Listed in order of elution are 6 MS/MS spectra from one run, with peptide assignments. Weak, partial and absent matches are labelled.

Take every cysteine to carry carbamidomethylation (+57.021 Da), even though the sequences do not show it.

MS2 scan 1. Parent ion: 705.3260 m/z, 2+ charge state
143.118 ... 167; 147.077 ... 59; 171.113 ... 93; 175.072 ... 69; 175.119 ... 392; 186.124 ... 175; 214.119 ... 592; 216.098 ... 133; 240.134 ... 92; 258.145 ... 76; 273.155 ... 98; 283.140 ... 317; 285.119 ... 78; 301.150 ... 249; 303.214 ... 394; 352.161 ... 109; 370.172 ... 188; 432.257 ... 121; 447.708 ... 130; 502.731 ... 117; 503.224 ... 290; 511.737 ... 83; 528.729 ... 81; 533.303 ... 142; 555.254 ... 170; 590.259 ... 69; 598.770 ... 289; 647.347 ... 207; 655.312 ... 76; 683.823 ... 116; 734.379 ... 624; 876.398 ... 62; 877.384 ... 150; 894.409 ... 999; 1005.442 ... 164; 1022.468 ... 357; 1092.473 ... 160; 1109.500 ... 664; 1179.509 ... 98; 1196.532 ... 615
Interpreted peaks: y1 +R = 175.119, y2 +K = 303.214, y3 +E = 432.257, y4 +T = 533.303, y5 +N = 647.347, y6 +S = 734.379, y7 +C = 894.409, y7^2 = 447.708, y8 +Q = 1022.468, y8^2 = 511.737, y9 +S = 1109.500, y9^2 = 555.254, y10 +S = 1196.532, y10^2 = 598.770, y11^2 +L = 655.312, b2 +[Carbamyl]-GL = 214.119, b3 +S = 301.150, y7-H2O = 876.398, y7-NH3 = 877.384, y8-NH3 = 1005.442, y8-H2O^2 = 502.731, y8-NH3^2 = 503.224, y9-NH3 = 1092.473, y10-NH3 = 1179.509, y10-NH3^2 = 590.259, b3-H2O = 283.140, b4-H2O = 370.172, a2 = 186.124, a3 = 273.155, int(SS-CO) = 147.077, int(SS) = 175.072, int(SQ) = 216.098, int(EK-H2O) = 240.134, int(EK) = 258.145
Proposed sequence: [Carbamyl]-GLSSQCSNTEKR
Est. probability: 99%
Mods: carbamylation on the N-terminus; Protein: Semenogelin-2 (SEMG2, Q02383); Position in protein: 154-165; Neutral mass: 1408.637 Da; Order not shown by the fragments: none

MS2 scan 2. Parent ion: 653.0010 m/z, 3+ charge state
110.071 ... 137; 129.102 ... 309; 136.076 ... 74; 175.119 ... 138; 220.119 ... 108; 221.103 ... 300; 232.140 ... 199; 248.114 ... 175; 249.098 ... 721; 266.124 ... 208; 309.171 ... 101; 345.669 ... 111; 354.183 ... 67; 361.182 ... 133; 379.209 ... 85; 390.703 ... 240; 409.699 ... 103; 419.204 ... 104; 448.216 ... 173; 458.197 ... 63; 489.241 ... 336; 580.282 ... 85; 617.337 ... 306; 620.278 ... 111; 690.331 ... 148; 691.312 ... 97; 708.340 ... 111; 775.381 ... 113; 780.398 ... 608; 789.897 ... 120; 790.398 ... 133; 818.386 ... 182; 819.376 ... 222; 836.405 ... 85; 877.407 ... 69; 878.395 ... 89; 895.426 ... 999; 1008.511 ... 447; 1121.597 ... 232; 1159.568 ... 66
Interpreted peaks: y1 +R = 175.119, y2 +G = 232.140, y3 +E = 361.182, y4 +Q = 489.241, y5 +K = 617.337, y5^2 = 309.171, y6 +Y = 780.398, y6^2 = 390.703, y7 +N[Deamidated] = 895.426, y7^2 = 448.216, y8 +L = 1008.511, y9 +L = 1121.597, y14^2 = 789.897, b2 +QH = 266.124, b3 +L = 379.209, b6 +GGS = 580.282, b7 +Q = 708.340, b8 +Q = 836.405, y7-NH3 = 878.395, b2-H2O = 248.114, b2-NH3 = 249.098, b4-NH3 = 419.204, b7-H2O = 690.331, b7-NH3 = 691.312, b7-H2O^2 = 345.669, b8-H2O = 818.386, b8-NH3 = 819.376, b8-H2O^2 = 409.699, b14-NH3^2 = 790.398, imm(H) = 110.071, imm(Y) = 136.076
Proposed sequence: QHLGGSQQLLN[Deamidated]YKQEGR
Est. probability: 99%
Mods: deamidation on N11; Protein: Semenogelin-2 (SEMG2, Q02383); Position in protein: 98-114; Neutral mass: 1955.981 Da; Order not shown by the fragments: Q1-H2, G4-S6

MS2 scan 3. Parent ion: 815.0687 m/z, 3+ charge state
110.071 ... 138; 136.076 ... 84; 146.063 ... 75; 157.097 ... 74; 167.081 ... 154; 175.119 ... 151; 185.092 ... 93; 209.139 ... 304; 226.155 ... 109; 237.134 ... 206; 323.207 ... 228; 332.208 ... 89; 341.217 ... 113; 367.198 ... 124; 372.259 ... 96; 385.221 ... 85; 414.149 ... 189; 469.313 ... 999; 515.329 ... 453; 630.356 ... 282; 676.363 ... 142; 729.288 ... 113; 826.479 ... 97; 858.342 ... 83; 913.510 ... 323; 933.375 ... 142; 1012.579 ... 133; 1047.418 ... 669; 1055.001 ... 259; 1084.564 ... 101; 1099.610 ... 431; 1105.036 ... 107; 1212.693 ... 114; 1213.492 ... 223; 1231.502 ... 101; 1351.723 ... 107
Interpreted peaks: y3 +PKK = 372.259, y4 +P = 469.313, y7 +TQQ = 826.479, y8 +S = 913.510, y9 +V = 1012.579, y10 +S = 1099.610, y11 +I = 1212.693, b6 = 729.288, b8 +FG = 933.375, b9 +N = 1047.418, b11 +PS = 1231.502, b7-H2O = 858.342, b11-H2O = 1213.492, a1 = 146.063, int(PS-CO) = 157.097, int(PS-H2O) = 167.081, int(PS) = 185.092, int(PK) = 226.155, int(PPK) = 323.207, imm(H) = 110.071
Proposed sequence: [Acetyl]-METTHSFGNPSISVSTQQPPKK
Est. probability: 90%
Mods: acetylation on the N-terminus; Protein: Lipoma-preferred partner (LPP, Q93052); Position in protein: 23-44; Neutral mass: 2442.184 Da; Order not shown by the fragments: M1-S6, F7-G8, P10-S11, T16-Q18, P20-K22

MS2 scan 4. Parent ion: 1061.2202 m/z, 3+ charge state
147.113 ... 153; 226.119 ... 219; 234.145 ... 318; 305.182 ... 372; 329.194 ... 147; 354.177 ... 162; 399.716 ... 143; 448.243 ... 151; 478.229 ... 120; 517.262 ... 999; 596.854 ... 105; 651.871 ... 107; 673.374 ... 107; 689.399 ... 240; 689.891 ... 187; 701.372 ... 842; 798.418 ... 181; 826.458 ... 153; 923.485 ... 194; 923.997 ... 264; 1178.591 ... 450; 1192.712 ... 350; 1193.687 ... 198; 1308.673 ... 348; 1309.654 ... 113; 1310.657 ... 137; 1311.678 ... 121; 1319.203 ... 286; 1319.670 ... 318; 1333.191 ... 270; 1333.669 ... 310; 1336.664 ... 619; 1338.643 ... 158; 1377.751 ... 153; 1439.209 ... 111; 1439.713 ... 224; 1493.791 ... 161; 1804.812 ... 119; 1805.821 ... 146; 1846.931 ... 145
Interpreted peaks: y1 +K = 147.113, y2 +S = 234.145, y3 +A = 305.182, y5 +PD = 517.262, y8 +PLV = 826.458, y11 +PLR = 1192.712, y11^2 = 596.854, y13^2 +GQ = 689.399, y17^2 = 923.485, b3 +TAR = 329.194, b7 = 701.372, b8 +P = 798.418, b8^2 = 399.716, b9^2 +P = 448.243, b12 +PAD = 1178.591, b14 +SA = 1336.664, b26^2 = 1333.191, y12-H2O^2 = 651.871, a7 = 673.374, a14 = 1308.673, int(PQ) = 226.119, int(PQQ) = 354.177, int(PPPAD) = 478.229
Proposed sequence: TARPFGAPPPADSAPQQN[Deamidated]GQPLRPLVPDASK
Est. probability: 75%
Competing matches: TARPFGAPPPADSAPQQNGQ[Deamidated]PLRPLVPDASK (5%); anything else (20%)
Neutral mass: 3180.639 Da

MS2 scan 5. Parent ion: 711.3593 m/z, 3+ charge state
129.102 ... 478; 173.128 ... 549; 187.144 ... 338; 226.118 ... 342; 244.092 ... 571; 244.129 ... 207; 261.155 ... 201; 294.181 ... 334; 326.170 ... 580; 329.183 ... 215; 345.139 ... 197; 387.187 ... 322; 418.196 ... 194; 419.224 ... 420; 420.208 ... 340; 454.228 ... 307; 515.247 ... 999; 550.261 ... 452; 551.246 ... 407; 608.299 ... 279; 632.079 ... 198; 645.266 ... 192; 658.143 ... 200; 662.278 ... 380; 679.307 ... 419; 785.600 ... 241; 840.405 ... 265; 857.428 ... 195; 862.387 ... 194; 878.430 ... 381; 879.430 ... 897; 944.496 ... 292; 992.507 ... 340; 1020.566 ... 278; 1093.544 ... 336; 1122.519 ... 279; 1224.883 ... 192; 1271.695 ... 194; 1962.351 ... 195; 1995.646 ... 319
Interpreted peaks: y2 +NK = 261.155, y4 +GT = 419.224, y5 +M = 550.261, y6 +Q[Deamidated] = 679.307, y8 +SL = 879.430, y9 +I = 992.507, y10 +T = 1093.544, b4 = 387.187, b5 +Q = 515.247, b8 +PLD = 840.405, y1-H2O = 129.102, y2-NH3 = 244.129, y6-NH3 = 662.278, y8-NH3 = 862.387, int(PLD) = 326.170, int(TDQ) = 345.139, int(DQPL) = 454.228
Proposed sequence: LGTDQPLDQATISLQ[Deamidated]MGTNK
Est. probability: 90%
Competing matches: LGTDQPLDQATISLQMGTN[Deamidated]K (10%)
Mods: deamidation on Q15; Protein: Calponin-1 (CNN1, P51911); Position in protein: 193-212; Neutral mass: 2131.056 Da; Order not shown by the fragments: L1-D4, P6-D8, Q9-A10, S13-L14, G17-T18, N19-K20

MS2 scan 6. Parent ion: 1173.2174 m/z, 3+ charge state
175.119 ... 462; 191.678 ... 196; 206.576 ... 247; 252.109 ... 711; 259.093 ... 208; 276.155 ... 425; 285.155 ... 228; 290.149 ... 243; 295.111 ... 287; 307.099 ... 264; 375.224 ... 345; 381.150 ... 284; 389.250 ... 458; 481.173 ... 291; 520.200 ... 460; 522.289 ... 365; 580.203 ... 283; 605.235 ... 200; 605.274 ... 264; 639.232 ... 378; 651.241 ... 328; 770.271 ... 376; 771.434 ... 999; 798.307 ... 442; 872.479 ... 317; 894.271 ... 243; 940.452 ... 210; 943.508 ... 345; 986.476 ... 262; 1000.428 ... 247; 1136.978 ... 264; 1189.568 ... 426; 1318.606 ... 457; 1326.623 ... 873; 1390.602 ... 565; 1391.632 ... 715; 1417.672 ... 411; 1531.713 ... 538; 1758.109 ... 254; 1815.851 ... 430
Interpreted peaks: y1 +R = 175.119, y3 +LT = 389.250, y7 = 771.434, y8 +T = 872.479, y9 +A = 943.508, y11 +MD = 1189.568, y12 +E = 1318.606, y13 +V = 1417.672, y14 +N = 1531.713, y17 +GQV = 1815.851, b2 +NH = 252.109, b3 +E = 381.150, b5 +EE = 639.232, b6 +M = 770.271, int(EE) = 259.093, int(VGQ) = 285.155
Proposed sequence: NHEEEMKEFSNQVVGQVNVEMDATPGIDLTR picked at isotope +1
Est. probability: 85%
Competing matches: anything else (15%)
Mods: none; Protein: Keratin, type I cytoskeletal 13 (KRT13, P13646); Position in protein: 242-272; Neutral mass: 3516.630 Da (M+1 peak); Order not shown by the fragments: N1-H2, K7-V14, G15-V17, M21-D22, P25-D28, L29-T30

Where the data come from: This one is from Homo sapiens. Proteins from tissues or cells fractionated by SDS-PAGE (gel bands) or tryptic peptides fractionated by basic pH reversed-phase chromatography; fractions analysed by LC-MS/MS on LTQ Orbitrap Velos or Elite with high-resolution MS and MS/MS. Experimental condition: clinical group: histologically normal; time: adult; material: prostate; extract: basic reversed-phase peptide fractionation; method: basic reversed-phase fractionation, LTQ Orbitrap Elite; fraction: 11. The proteins underwent trypsin digestion. Ion dissociation was performed by HCD.